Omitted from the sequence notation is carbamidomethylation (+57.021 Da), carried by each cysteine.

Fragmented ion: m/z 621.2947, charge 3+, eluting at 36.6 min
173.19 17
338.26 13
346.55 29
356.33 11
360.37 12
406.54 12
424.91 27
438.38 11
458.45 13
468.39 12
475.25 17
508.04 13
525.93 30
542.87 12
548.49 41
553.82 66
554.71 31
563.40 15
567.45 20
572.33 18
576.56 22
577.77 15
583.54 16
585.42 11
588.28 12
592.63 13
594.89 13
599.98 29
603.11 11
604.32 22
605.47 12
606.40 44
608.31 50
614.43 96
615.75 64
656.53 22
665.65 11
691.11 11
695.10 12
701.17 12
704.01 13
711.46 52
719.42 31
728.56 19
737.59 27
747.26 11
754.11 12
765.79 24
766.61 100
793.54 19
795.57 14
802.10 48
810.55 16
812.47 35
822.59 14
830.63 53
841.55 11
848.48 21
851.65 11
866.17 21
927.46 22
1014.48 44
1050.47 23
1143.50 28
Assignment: SLHHMIESDTSGEYKK
Assignment confidence: secure, 99%
PTMs: none | Chemical formula: C79H124N22O28S | Calculated monoisotopic mass: 1860.8676 Da | Explained intensity: 37% | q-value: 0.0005 | Protein's organism: Pogona vitticeps | Observed mass: 1860.862 Da
Annotation:
711.46	y6+
1014.48	y9+
606.40	b5+
812.47	y7+
719.42	b6+
525.93	b9++
1143.50	y10+
424.91	b7++
1050.47	b9+
927.46	y8+
576.56	b10++
848.48	b7+
567.45	y4+ or b10-H2O++
572.33	y10++
475.25	b4+
173.19	a2+
563.40	y10-H2O++
822.59	y14-H2O++
704.01	b13-H2O++
592.63	y15+++
508.04	y9++
338.26	b3+
588.28	b5-H2O+
468.39	b8++
360.37	b6++
356.33	y6++
438.38	y3+

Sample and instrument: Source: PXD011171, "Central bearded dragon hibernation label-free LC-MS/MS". Organism(s): Pogona vitticeps. Proteins were digested with trypsin. MS used: Orbitrap Fusion Lumos. Fragment m/z values are accurate only to about 0.5.